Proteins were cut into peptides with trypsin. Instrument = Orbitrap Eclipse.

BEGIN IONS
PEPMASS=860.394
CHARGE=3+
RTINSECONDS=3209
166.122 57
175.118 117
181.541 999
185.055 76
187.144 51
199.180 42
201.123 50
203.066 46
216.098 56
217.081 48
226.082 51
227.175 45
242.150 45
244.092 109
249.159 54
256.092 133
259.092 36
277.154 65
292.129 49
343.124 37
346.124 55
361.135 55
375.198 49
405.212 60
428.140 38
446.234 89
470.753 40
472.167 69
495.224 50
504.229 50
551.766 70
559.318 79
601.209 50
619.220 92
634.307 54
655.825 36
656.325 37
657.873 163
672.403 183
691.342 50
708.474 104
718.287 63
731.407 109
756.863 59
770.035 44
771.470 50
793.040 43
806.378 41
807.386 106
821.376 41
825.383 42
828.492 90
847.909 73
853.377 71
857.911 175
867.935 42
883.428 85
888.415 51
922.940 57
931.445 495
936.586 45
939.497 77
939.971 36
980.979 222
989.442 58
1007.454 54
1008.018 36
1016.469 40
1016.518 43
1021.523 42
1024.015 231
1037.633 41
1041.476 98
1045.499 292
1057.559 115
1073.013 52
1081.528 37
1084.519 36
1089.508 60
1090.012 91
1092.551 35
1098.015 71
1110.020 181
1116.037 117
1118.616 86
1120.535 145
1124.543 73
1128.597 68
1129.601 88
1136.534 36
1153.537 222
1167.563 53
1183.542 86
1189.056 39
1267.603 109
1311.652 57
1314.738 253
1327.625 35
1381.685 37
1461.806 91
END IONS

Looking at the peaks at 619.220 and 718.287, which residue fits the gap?
Gap: 99.067 | Match: valine (V) | Residue mass: 99.068

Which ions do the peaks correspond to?
175.118	y1+
1124.543	y9+
655.825	y11++
1381.685	y12+
691.342	y12++
756.863	y13++
807.386	y14++
857.911	y15++
931.445	y16++
980.979	y17++
1045.499	y18++
1110.020	y19++
1153.537	y20++
1189.056	y21++
793.040	y21+++
203.066	b2+
361.135	b4+
619.220	b6+
718.287	b7+
922.940	y16-NH3++
185.055	b2-H2O+
256.092	b3-H2O+
343.124	b4-H2O+
472.167	b5-H2O+
601.209	b6-H2O+
346.124	internal SEE
656.325	y11++ iso1

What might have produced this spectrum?
DSASEEVFTTMASVCHTLMVQHR - confident